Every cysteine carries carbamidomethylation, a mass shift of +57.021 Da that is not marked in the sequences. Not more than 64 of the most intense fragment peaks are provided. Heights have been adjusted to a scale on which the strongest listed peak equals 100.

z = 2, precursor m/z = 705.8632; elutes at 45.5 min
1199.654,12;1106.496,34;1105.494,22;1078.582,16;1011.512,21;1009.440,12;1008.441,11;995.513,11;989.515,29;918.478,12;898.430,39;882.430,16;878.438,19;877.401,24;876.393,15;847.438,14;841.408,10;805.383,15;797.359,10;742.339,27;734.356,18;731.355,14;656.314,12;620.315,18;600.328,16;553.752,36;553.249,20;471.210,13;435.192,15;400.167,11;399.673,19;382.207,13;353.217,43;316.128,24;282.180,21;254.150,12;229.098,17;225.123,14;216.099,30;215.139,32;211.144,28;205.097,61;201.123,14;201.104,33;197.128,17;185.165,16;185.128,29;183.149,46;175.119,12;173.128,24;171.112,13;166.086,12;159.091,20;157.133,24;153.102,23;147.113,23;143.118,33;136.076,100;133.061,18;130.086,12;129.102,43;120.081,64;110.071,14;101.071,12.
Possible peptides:
* LASQLGVGFFDEK (0.99)
Bond coverage: 6 of 12; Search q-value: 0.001; Precursor neutral mass: 1409.712 Da; Termini: one end was not made by the enzyme
Marked peaks: 101.071 [imm. Q]; 120.081 [imm. F]; 129.102 [y1-H2O]; 130.086 [y1-NH3]; 147.113 [y1]; 157.133 [a2]; 185.128 [b2]; 254.150 [b3-H2O]; 382.207 [b4-H2O]; 742.339 [y6]; 841.408 [y7]; 898.430 [y8]; 1011.512 [y9]

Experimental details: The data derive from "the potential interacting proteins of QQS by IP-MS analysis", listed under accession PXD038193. Biological source: Arabidopsis thaliana. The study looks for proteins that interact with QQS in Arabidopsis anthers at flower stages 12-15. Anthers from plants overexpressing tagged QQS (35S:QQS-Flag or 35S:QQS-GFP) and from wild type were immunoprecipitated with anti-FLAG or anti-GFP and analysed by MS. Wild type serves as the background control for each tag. Sample details: material: anthers; time: flower stage 12-15; genotype: QQS overexpression (35S:QQS-Flag); extract: anti-FLAG immunoprecipitation. Protease for the digest: trypsin. The mass spectrometer used was LTQ, with HCD as the fragmentation method.